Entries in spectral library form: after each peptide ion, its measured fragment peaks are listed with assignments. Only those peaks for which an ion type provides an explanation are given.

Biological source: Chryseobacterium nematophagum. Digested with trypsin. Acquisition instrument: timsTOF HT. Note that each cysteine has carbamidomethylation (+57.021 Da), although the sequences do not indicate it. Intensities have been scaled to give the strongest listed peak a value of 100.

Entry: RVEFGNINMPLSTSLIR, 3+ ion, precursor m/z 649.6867
522.751, 3.0 b9-NH3²⁺; 531.261, 9.2 b9²⁺; 532.289, 4.4 b4; 589.363, 8.4 y5; 676.398, 25.5 y6; 703.356, 27.7 b6; 789.486, 8.3 y7; 816.440, 16.6 b7; 886.534, 100.0 y8; 930.476, 28.3 b8;
1017.591, 4.7 y9; 1061.523, 18.2 b9
Estimated confidence: near certain, 99%